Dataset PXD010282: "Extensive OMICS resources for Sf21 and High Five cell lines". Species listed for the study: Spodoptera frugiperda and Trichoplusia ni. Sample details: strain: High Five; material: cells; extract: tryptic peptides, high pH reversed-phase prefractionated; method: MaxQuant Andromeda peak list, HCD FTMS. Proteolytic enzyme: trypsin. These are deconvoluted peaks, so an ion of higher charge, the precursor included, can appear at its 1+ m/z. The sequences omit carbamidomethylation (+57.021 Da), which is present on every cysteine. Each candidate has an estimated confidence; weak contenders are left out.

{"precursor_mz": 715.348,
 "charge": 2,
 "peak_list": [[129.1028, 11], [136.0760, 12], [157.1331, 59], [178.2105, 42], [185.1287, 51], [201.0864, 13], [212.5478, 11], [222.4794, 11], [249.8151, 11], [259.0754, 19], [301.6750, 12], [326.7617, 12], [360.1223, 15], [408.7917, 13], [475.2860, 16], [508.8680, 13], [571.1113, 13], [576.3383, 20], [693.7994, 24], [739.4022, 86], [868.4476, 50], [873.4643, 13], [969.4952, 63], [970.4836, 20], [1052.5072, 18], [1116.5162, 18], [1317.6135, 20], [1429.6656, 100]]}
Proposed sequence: LAEM(ox)TEYTTNLK - secure, 99%
Modified residues: oxidation on M4; Explained intensity: 52%; Cleavages seen: 7 of 11; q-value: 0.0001; Precursor neutral mass: 1428.681 Da; Residues whose order the peaks leave open: L1-A2, T9-K12
Fragment ions:
m/z 475.2860: y4
m/z 576.3383: y5
m/z 739.4022: y6
m/z 868.4476: y7
m/z 969.4952: y8
m/z 1116.5162: y9
m/z 185.1287: b2
m/z 129.1028: y1-H2O
m/z 157.1331: a2
m/z 201.0864: int AE
m/z 136.0760: imm(Y)